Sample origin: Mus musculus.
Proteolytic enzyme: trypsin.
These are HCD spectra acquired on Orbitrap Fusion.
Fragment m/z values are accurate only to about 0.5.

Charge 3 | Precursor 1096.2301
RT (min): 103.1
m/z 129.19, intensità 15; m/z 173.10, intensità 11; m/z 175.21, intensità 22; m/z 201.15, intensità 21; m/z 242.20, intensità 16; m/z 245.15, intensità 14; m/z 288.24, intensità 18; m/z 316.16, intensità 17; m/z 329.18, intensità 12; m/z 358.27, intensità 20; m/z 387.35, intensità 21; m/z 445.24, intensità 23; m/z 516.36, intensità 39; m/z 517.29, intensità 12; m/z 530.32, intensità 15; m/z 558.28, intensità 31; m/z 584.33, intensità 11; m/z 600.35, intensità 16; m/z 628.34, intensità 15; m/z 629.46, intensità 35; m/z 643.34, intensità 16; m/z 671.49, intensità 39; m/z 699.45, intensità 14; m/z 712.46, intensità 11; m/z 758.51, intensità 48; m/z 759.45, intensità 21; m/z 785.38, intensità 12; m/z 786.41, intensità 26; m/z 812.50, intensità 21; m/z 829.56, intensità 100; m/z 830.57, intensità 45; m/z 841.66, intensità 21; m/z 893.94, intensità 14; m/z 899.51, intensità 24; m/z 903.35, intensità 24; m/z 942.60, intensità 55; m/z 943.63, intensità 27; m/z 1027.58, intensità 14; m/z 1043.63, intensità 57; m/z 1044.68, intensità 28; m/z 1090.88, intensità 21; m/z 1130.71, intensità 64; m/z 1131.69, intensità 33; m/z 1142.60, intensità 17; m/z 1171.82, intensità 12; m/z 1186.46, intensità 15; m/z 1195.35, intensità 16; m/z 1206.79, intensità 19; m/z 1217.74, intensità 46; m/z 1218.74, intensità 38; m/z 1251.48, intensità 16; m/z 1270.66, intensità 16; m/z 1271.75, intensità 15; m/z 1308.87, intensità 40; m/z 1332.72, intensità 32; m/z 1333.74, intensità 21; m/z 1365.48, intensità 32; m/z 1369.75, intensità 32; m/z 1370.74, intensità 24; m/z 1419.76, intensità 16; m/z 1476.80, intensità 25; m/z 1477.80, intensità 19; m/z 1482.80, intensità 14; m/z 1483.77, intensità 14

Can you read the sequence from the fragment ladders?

Given a precursor m/z of 1096.2301 and a charge of 3+, the neutral mass equals 3285.668 Da.

y series, reading in from the C-terminus, initial value water plus a proton (19.018):
y1 175.21: +156.19 = R
y2 288.24: +113.03 = L/I
y3 387.35: +99.11 = V
y4 516.36: +129.01 = E
y5 629.46: +113.10 = L/I
y6 758.51: +129.05 = E
y7 829.56: +71.05 = A
y8 942.60: +113.04 = L/I
y9 1043.63: +101.03 = T
y10 1130.71: +87.08 = S
y11 1217.74: +87.03 = S
y12 1332.72: +114.98 = D
y13 1419.76: +87.04 = S
y14 1476.80: +57.04 = G
MH+ exceeds the last y ion by 1809.88, corresponding to a gap (residues unknown)

b series read N-terminus first; origin at a proton (1.007):
b2 201.15: +200.14 = a gap that fits A + E, or C + P, or L/I + S, or T + V (order open)
b3 316.16: +115.01 = D
b4 445.24: +129.08 = E
b5 558.28: +113.04 = L/I
b6 671.49: +113.21 = L/I
b7 786.41: +114.92 = D
b8 899.51: +113.10 = L/I
b9 1027.58: +128.07 = K/Q
b10 1142.60: +115.02 = D
b11 1270.66: +128.06 = K/Q
b12 1369.75: +99.09 = V
b13 1482.80: +113.05 = L/I

Joining the ladders at b 1482.80 and y 1476.80: 328.08 = a gap (residues unknown)

The steps fix [200.14]DELLDL(K/Q)D(K/Q)VL[328.08]GSDSSTLAELEVLR, where a mass stands for residues that they leave open. Mass does not tell L from I, so L stands for either.

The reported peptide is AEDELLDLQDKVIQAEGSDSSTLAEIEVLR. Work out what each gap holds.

The gap of 200.14 is AE, calculated 200.080.
The gap of 328.08 is QAE, calculated 328.138.
The whole peptide comes to 3285.646 Da, against 3285.668 measured.

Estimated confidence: very likely
Peak labels: 175.21 [y1+] | 288.24 [y2+] | 387.35 [y3+] | 516.36 [y4+] | 629.46 [y5+] | 758.51 [y6+] | 829.56 [y7+] | 942.60 [y8+] | 1043.63 [y9+] | 1130.71 [y10+] | 1217.74 [y11+] | 1332.72 [y12+] | 1419.76 [y13+] | 1476.80 [y14+] | 903.35 [y17++] | 1251.48 [y23++] | 1308.87 [y24++] | 1365.48 [y25++] | 201.15 [b2+] | 316.16 [b3+] | 445.24 [b4+] | 558.28 [b5+] | 671.49 [b6+] | 786.41 [b7+] | 899.51 [b8+] | 1027.58 [b9+] | 1142.60 [b10+] | 1270.66 [b11+] | 1369.75 [b12+] | 1482.80 [b13+] | 841.66 [b15++] | 812.50 [y7-NH3+] | 173.10 [a2+] | 530.32 [a5+] | 517.29 [y4+ M+1] | 759.45 [y6+ M+1] | 830.57 [y7+ M+1] | 943.63 [y8+ M+1] | 1044.68 [y9+ M+1] | 1131.69 [y10+ M+1] | 1218.74 [y11+ M+1] | 1271.75 [b11+ M+1] | 1333.74 [y12+ M+1] | 1370.74 [b12+ M+1] | 1477.80 [y14+ M+1] | 1483.77 [b13+ M+1]